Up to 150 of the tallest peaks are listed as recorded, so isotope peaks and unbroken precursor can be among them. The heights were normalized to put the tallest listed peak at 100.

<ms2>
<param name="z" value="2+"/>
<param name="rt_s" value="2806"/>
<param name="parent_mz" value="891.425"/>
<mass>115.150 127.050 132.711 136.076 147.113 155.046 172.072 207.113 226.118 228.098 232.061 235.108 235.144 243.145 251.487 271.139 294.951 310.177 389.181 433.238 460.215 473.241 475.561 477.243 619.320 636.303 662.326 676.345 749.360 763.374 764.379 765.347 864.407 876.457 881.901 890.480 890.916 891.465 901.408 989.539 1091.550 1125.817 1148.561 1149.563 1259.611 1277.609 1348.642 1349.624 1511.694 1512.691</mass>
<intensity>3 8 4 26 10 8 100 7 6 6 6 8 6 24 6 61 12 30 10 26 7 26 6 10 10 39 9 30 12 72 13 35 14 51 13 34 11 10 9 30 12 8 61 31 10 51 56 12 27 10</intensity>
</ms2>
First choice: GNVYAQ[Deamidated]GNLVEYYYK (0.99)
Modified residues: deamidation on Q6
Formula: C83H116N18O26
Calculated monoisotopic mass: 1780.8308 Da
Intensity explained: 59%
Bond coverage: 12 of 14
Interpreted peaks: 147.113 = y1; 310.177 = y2; 473.241 = y3; 636.303 = y4; 765.347 = y5; 864.407 = y6; 1091.550 = y8; 1148.561 = y9; 1277.609 = y10; 1348.642 = y11; 1511.694 = y12; 172.072 = b2; 271.139 = b3; 155.046 = b2-17; 901.408 = b9-17; 243.145 = a3; 207.113 = internal YA-28; 235.108 = internal YA; 136.076 = immonium Y; 1149.563 = y9 M+1; 1512.691 = y12 M+1

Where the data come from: Species: Homo sapiens. Protease for the digest: trypsin. Fragmented using HCD.